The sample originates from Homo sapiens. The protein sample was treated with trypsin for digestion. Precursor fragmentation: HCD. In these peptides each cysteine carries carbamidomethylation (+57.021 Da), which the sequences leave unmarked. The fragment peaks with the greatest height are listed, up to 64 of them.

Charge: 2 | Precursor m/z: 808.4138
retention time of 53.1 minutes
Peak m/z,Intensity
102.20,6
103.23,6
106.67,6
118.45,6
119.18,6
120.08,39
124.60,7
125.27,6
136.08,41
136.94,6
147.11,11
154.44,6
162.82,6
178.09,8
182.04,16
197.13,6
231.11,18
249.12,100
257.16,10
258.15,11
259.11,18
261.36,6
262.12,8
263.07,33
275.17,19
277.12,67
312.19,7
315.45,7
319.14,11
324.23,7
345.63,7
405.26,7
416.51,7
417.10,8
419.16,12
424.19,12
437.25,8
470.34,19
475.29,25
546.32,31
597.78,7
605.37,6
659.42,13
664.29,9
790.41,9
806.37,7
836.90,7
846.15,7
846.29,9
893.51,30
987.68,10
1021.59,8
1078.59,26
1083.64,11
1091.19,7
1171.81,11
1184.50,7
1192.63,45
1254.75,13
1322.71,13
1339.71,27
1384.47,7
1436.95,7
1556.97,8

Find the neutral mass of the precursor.
1614.813 Da, i.e. (m/z − 1.00728) × 2.

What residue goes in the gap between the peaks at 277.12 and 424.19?
The interval measures 147.07 and matches phenylalanine (F), residue mass 147.07.

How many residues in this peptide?
Its length is 14 residues.

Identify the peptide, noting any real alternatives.
[+42.0106]-AYFNGQSFIASIQK
Match probability: 90%

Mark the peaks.
immonium F = 120.08, immonium Y = 136.08, y1+ = 147.11, a2+ = 249.12, y2-H2O+ = 257.16, y2-NH3+ = 258.15, b2-H2O+ = 259.11, int(FN) = 262.12, y2+ = 275.17, b2+ = 277.12, int(FNG) = 319.14, b3+ = 424.19, y4+ = 475.29, y5+ = 546.32, y6+ = 659.42, y8+ = 893.51, y10+ = 1078.59, y11+ = 1192.63, y12+ = 1339.71